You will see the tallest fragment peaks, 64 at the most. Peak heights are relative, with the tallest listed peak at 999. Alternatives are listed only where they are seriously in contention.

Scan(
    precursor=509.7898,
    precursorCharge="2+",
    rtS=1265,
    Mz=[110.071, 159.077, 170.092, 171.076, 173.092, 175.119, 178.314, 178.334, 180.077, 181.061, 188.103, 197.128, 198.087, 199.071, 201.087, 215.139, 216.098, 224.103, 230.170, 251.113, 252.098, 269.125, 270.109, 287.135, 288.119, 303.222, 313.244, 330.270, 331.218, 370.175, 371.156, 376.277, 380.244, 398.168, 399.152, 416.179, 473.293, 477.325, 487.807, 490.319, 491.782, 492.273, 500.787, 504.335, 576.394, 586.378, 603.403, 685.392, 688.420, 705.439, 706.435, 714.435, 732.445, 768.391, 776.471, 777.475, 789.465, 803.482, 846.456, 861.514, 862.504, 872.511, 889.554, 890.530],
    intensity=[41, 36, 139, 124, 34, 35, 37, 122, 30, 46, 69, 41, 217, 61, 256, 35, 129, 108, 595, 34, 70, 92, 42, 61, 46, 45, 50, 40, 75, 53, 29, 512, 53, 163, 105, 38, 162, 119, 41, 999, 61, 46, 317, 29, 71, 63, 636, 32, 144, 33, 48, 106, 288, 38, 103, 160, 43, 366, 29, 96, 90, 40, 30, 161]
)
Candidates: {"QSAELNK[TMT6plex]": 0.99}
PTMs: a TMT 6/10/11-plex tag on K7 | Calculated monoisotopic mass: 1017.5658 Da | Explained intensity: 68% | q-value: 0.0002 | Protein: Kinectin (KTN1, Q86UP2) | Organism: Homo sapiens | Observed mass: 1017.565 Da | Stretches of unproven order: Q1-S2
Ions assigned: int. SA at 159.077; int. AE-CO at 173.092; a2 at 188.103; b2-H2O at 198.087; b2-NH3 at 199.071; int. AE at 201.087; b2 at 216.098; whole tag at 230.170; b3-H2O at 269.125; b3-NH3 at 270.109; b3 at 287.135; int. SAE at 288.119; y1 at 376.277; b4-H2O at 398.168; b4-NH3 at 399.152; b4 at 416.179; y2-NH3 at 473.293; y2 at 490.319; prec-H2O²⁺ at 500.787; y3-NH3 at 586.378; y3 at 603.403; y4-H2O at 714.435; y4 at 732.445; y5 at 803.482; y6-H2O at 872.511

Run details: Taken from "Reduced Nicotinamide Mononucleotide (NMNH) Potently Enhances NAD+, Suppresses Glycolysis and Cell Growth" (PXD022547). Taxon: Homo sapiens. Experimental condition: material: cultured cells. Proteolysis: trypsin. The mass spectrometer used was Orbitrap Fusion Lumos, with HCD as the fragmentation method.